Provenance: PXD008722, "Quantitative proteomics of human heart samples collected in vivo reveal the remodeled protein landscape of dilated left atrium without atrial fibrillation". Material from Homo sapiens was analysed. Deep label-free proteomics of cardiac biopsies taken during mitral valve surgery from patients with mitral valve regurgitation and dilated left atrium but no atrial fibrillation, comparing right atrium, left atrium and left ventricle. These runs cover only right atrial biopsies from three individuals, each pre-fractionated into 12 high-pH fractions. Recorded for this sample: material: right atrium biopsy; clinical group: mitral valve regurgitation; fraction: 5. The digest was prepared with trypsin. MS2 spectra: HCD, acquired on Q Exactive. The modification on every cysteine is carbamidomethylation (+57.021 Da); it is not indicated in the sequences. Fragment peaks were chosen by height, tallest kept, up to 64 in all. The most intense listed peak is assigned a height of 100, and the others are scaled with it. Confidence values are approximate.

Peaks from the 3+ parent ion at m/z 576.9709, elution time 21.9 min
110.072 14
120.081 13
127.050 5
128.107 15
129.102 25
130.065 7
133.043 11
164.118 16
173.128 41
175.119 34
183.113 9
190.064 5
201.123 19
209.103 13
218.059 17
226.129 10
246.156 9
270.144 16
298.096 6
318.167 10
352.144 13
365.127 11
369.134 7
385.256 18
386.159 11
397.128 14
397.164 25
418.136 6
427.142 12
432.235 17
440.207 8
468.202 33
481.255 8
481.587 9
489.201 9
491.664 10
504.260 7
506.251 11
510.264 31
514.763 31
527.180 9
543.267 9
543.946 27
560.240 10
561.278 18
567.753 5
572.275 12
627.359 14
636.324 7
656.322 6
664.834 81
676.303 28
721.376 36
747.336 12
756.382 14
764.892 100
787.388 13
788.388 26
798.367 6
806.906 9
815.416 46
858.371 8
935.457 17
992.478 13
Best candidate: VTSLGKDW(kyn)HRPCLR
Reliability: 80%
Close rivals: something else 20%
Ions assigned:
764.892: y12++
664.834: y10++
815.416: y13++
173.128: a2
721.376: y11++
175.119: y1
510.264: y12+++
514.763: b9++
543.946: y13+++
201.123: b2
270.144: b3-H2O
756.382: y12-NH3++
110.072: H immonium
572.275: y8++
133.043: C(cam) immonium
506.251: b9-NH3++
481.587: y11+++ 13C
183.113: b2-H2O
806.906: y13-NH3++
481.255: y11+++
636.324: y9++
656.322: y10-NH3++